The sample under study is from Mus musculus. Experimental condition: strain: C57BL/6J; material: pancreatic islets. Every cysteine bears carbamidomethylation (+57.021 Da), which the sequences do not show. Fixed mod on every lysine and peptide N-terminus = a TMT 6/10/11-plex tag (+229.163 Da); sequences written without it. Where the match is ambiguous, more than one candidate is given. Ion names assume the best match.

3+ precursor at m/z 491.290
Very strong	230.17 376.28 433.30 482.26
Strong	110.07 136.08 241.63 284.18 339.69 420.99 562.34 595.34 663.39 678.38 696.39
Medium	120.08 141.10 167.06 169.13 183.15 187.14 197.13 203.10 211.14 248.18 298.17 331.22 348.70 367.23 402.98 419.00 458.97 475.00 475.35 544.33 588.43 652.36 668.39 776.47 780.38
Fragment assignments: imm(H) at 110.07, whole tag at 230.17, b2^2+ at 241.63, b3^2+ at 298.17, b4-H2O^2+ at 339.69, b4^2+ at 348.70, b1 at 367.23, y1 at 376.28, y2 at 433.30, b2 at 482.26, y3-H2O at 544.33, y3 at 562.34, b3 at 595.34, y4 at 663.39, a4 at 668.39, b4-H2O at 678.38, b4 at 696.39, y5 at 776.47
Matches:
1. HN(deam)LTITQ(deam)GK	99%
Modifications: deamidation on N2 and deamidation on Q7
Monoisotopic mass: 1470.8448 Da
Matched intensity: 70%
Bonds covered: 8 of 8
Protein: Insulin receptor (Insr, P15208)
Species: Mus musculus
Precursor neutral mass: 1470.848 Da
Order not fixed by the main ion series: none